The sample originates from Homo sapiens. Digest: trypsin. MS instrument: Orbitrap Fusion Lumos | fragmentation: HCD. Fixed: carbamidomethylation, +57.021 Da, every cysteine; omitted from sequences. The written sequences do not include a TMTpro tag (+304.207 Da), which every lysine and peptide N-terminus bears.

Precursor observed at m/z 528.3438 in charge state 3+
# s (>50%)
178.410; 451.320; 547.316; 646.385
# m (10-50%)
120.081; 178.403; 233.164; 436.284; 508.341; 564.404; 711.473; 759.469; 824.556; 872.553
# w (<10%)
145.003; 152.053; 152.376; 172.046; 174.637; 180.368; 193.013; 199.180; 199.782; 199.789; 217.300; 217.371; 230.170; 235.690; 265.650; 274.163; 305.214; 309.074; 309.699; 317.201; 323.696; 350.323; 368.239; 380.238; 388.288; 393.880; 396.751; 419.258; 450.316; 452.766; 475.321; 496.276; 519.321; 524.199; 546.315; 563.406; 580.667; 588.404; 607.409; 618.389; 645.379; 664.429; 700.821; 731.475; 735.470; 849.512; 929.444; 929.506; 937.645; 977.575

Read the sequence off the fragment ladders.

The precursor ion at m/z 528.3438 carries charge 3+, so its neutral mass is 1582.010 Da.

y series from the C-terminal end, starting value H2O + H+ (19.018):
y1 451.320: +432.302 = K(+304.21)
y2 564.404: +113.084 = L/I
y3 711.473: +147.069 = F
y4 824.556: +113.083 = L/I
y5 937.645: +113.089 = L/I
From the final y ion to the whole peptide (MH+): 645.37 = a gap that this step does not resolve

b ions in order from the N-terminus, measured from a proton (1.007):
b1 419.258: +418.251 = N with the terminal +304.21
b2 547.316: +128.058 = Q
b3 646.385: +99.069 = V
b4 759.469: +113.084 = L/I
b5 872.553: +113.084 = L/I
Taking water and the last b ion from MH+ leaves 692.45 = a gap that this step does not resolve

Result: NQVLLFLK, 1582.010 Da (calculated). The steps do not tell L from I, so the letters chosen there are not shown by the ladders.

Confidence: 0.99
Matched peaks: 451.32 y(1); 564.40 y(2); 711.47 y(3); 824.56 y(4); 937.65 y(5); 419.26 b(1); 547.32 b(2); 646.39 b(3); 759.47 b(4); 872.55 b(5); 519.32 a(2); 618.39 a(3); 731.48 a(4); 120.08 immonium F; 305.21 whole tag